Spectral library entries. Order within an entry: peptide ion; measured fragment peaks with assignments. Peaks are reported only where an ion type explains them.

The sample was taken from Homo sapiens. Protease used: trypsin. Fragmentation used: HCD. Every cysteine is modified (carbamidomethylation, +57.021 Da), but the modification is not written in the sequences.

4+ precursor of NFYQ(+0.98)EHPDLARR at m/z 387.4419
213.086 / 34 int. PD
234.123 / 187 a2
239.114 / 21 int. EH-CO
243.145 / 119 y6^3+
245.092 / 60 b2-NH3
249.098 / 70 int. EH-H2O
258.174 / 405 y4^2+
267.109 / 81 int. EH
288.831 / 123 y7^3+
315.688 / 102 y5^2+
331.846 / 45 y8^3+
350.147 / 65 int. HPD
355.702 / 62 y6-NH3^2+
364.214 / 999 y6^2+
374.860 / 78 y9^3+
378.141 / 116 int. Q(+0.98)EH-H2O
385.229 / 33 y3-NH3
396.152 / 50 int. Q(+0.98)EH
423.741 / 32 y7-H2O^2+
424.229 / 38 y7-NH3^2+
429.214 / 140 y10^3+
432.744 / 271 y7^2+
488.260 / 73 y8-H2O^2+
497.265 / 259 y8^2+
515.342 / 71 y4
552.783 / 110 y9-H2O^2+
553.276 / 77 y9-NH3^2+
561.787 / 326 y9^2+
613.341 / 32 y5-NH3
630.367 / 25 y5
643.319 / 93 y10^2+
709.410 / 32 y6-H2O
710.397 / 59 y6-NH3
727.423 / 77 y6
Estimated confidence: very high, 99%

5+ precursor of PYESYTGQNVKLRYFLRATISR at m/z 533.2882
120.082 / 82 imm F
136.076 / 642 imm Y
175.120 / 51 y1
186.088 / 33 int. GQ
233.129 / 397 a2
235.146 / 54 y6^3+
261.124 / 196 b2
265.119 / 184 int. YT
293.114 / 116 int. YE
329.194 / 50 int. RAT
380.146 / 49 int. YES
390.168 / 176 b3
459.187 / 77 b4-H2O
465.947 / 36 y11^3+
477.201 / 237 b4
508.646 / 126 y12^3+
508.980 / 150 y12^3+ isotope
529.690 / 103 precursor-H2O^5+
529.887 / 108 precursor-NH3^5+
530.091 / 126 precursor-NH3^5+ isotope
530.289 / 98 precursor-NH3^5+ 2nd isotope
541.669 / 139 y13^3+
579.683 / 564 y14^3+
612.267 / 77 a5
622.255 / 80 b5-H2O
622.368 / 308 y15^3+
640.263 / 91 b5
641.376 / 999 y16^3+
675.060 / 591 y17^3+
723.304 / 32 b6-H2O
729.414 / 160 y18^3+
758.425 / 432 y19^3+
801.440 / 94 y20^3+
Estimated confidence: very high, 99%